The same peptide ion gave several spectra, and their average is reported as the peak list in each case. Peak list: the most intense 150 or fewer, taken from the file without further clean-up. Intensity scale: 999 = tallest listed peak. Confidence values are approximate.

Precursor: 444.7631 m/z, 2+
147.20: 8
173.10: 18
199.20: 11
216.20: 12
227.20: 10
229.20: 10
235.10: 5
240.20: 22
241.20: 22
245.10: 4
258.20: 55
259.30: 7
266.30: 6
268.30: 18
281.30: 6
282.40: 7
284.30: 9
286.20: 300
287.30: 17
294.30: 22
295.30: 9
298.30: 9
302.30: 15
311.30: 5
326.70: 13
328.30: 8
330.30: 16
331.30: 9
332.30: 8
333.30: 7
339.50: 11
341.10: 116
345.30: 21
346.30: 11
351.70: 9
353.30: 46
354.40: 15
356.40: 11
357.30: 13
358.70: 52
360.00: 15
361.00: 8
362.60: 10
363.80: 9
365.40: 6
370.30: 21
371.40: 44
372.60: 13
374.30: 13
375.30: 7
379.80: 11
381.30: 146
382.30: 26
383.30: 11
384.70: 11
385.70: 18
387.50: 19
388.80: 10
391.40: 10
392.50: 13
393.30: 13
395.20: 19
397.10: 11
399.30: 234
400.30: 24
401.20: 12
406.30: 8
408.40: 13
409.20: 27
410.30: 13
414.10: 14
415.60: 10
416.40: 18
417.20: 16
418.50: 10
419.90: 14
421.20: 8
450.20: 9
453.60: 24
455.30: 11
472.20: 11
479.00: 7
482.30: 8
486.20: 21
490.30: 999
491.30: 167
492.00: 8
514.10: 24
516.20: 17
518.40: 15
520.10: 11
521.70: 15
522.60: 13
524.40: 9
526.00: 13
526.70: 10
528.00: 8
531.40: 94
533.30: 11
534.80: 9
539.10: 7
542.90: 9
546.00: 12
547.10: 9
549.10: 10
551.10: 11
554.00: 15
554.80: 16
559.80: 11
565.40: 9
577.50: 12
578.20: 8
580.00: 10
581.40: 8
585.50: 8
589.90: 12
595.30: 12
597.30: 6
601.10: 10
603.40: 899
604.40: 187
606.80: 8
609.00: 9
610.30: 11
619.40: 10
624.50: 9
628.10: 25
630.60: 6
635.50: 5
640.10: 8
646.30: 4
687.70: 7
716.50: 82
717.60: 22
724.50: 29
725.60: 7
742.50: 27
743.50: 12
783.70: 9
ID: DGLIPVFK
Confidence in the match: 99%
Other contenders: n/a
Modifications: none; Molecular formula: C43H69N9O11; Calculated mass: 887.5117 Da; Explained intensity: 66%; Protein match: Uncharacterized protein C3A12.08 (SPAC3A12.08, P87124); Residues: 92-99; Taxon: Schizosaccharomyces pombe; Stretches of unproven order: D1-G2, P5-V6
Interpreted peaks:
294.30 y2
490.30 y4
603.40 y5
716.50 y6
358.70 y6++
286.20 b3
399.30 b4
742.50 b7
381.30 b4-H2O
724.50 b7-H2O
258.20 a3
400.30 b4 iso1
491.30 y4 iso1
604.40 y5 iso1
717.60 y6 iso1
725.60 b7-H2O iso1
743.50 b7 iso1

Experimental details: Sample origin: Schizosaccharomyces pombe. Ions fragmented via CID. The fragment scans are low resolution (about ±0.5 m/z).